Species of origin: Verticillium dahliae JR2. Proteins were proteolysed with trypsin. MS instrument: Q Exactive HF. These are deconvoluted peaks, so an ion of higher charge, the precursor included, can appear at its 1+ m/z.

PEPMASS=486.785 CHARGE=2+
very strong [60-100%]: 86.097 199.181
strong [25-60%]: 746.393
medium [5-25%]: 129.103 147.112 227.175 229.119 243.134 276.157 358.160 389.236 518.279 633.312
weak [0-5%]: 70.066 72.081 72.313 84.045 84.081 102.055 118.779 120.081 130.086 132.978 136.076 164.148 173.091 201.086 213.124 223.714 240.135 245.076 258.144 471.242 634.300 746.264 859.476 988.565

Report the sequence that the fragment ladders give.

A precursor at m/z 486.785 with charge 2+ means a neutral mass of 971.555 Da.

The y-ion series, read from the C-terminus, with a start of 19.018 (water plus a proton):
y1 147.112: +128.094 = K
y2 276.157: +129.045 = E
y3 389.236: +113.079 = L/I
y4 518.279: +129.043 = E
y5 633.312: +115.033 = D
y6 746.393: +113.081 = L/I
y7 859.476: +113.083 = L/I
From the last y ion up to MH+: 113.09 = L/I

LIIDELEK is the matched peptide, and its calculated mass is 971.554 Da. The ladders do not distinguish L from I.

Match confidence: 0.99
Ion assignments: 147.112 y1 +K | 276.157 y2 +E | 389.236 y3 +L | 518.279 y4 +E | 633.312 y5 +D | 746.393 y6 +I | 859.476 y7 +I | 227.175 b2 +LI | 129.103 y1-H2O | 130.086 y1-NH3 | 258.144 y2-H2O | 199.181 a2 | 229.119 int(ID) | 243.134 int(EL) | 245.076 int(DE) | 358.160 int(IDE) | 471.242 int(IIDE) | 84.045 immonium E-H2O | 84.081 immonium K-NH3 | 86.097 immonium L/I | 102.055 immonium E